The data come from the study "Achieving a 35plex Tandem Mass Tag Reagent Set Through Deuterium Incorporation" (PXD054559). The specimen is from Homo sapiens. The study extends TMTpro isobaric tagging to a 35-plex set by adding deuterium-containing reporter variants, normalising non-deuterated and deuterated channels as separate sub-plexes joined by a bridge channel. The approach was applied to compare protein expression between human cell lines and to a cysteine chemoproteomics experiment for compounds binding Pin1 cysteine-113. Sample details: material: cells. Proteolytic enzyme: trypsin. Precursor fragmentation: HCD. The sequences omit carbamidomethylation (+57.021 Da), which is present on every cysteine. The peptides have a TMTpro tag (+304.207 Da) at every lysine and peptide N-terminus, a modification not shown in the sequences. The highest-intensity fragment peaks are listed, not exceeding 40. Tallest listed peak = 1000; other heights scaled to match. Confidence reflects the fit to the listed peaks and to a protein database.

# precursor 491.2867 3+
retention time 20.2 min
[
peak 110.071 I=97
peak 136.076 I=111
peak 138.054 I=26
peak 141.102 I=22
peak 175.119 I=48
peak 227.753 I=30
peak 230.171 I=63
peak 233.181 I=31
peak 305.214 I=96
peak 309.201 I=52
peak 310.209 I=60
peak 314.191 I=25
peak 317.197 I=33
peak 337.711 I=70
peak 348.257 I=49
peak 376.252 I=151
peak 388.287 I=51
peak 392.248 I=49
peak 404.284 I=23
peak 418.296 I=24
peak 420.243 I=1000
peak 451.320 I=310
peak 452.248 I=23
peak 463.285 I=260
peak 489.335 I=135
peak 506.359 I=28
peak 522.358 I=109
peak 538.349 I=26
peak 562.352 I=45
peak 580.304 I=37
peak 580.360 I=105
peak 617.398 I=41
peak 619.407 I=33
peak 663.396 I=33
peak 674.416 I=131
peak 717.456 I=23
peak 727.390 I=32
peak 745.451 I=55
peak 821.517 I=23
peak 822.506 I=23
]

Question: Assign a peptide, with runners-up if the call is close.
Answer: ALQGAM(+15.99)EK (confidence 0.99)

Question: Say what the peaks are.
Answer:
intact tag: 305.214
a1: 348.257
b1: 376.252
y1: 451.320
b2: 489.335
y2-H2O: 562.352
y2: 580.360
b3: 617.398
y3-CH4SO: 663.396
b4: 674.416
a5: 717.456
y3: 727.390
b5: 745.451